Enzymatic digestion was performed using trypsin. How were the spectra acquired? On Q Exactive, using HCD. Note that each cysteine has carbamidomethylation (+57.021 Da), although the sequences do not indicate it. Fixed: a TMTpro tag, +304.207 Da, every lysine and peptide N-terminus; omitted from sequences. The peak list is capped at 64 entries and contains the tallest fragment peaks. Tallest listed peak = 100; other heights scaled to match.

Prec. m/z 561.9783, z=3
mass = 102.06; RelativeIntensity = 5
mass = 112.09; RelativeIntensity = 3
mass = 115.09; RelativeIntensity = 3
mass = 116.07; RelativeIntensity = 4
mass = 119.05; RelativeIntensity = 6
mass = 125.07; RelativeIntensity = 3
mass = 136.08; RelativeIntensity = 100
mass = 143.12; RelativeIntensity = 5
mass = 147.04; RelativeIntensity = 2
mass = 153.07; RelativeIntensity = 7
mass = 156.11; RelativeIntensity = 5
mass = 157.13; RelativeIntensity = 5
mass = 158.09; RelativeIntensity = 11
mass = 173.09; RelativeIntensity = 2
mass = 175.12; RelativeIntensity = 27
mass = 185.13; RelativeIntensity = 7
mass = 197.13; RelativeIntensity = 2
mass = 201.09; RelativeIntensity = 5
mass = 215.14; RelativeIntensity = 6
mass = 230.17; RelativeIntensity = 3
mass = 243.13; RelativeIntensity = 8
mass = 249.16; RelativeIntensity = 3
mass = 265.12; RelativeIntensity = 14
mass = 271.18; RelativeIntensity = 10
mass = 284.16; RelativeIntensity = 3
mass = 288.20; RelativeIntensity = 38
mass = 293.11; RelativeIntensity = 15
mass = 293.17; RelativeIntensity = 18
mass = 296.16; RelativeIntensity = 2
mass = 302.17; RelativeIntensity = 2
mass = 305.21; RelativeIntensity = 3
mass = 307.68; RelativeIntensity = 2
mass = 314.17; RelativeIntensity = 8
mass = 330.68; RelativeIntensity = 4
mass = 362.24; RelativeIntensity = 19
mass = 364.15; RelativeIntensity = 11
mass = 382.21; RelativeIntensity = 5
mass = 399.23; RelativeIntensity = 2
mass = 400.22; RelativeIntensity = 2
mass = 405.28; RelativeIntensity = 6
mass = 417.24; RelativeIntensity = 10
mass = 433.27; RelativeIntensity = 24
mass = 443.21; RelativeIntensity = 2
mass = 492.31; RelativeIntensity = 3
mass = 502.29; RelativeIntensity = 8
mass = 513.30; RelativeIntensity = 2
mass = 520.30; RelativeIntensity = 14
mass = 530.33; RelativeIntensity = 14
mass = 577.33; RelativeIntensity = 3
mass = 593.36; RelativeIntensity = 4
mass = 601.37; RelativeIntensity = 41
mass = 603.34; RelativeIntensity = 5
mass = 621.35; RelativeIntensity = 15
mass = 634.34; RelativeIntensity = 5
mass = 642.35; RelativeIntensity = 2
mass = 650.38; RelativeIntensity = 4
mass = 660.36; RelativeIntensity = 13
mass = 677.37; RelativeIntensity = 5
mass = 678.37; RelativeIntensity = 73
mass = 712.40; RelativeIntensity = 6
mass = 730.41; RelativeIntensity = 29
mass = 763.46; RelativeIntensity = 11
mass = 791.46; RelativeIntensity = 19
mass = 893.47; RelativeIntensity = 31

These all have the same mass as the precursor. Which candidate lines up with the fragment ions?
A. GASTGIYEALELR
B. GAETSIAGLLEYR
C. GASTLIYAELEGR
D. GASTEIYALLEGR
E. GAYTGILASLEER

A fits best.

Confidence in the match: high, 99%
Peak identities: 102.06 = imm(E), 112.09 = imm(R-NH3), 136.08 = imm(Y), 157.13 = internal-AL-CO, 158.09 = y1-NH3, 173.09 = internal-EA-CO, 175.12 = y1, 185.13 = internal-AL, 201.09 = internal-EA, 215.14 = internal-LE-CO, 243.13 = internal-LE, 265.12 = internal-YE-CO, 271.18 = y2-NH3, 288.20 = y2, 293.11 = internal-YE, 296.16 = internal-EAL-H2O, 305.21 = cleaved tag, 314.17 = internal-EAL, 362.24 = b1, 364.15 = internal-YEA, 399.23 = y3-H2O, 400.22 = y3-NH3, 405.28 = a2, 417.24 = y3, 433.27 = b2, 443.21 = internal-EALE, 492.31 = a3, 502.29 = b3-H2O, 513.30 = y4-NH3, 520.30 = b3, 530.33 = y4, 593.36 = a4, 601.37 = y5, 603.34 = b4-H2O, 621.35 = b4, 650.38 = a5, 660.36 = b5-H2O, 678.37 = b5, 712.40 = y6-H2O, 730.41 = y6, 763.46 = a6, 791.46 = b6, 893.47 = y7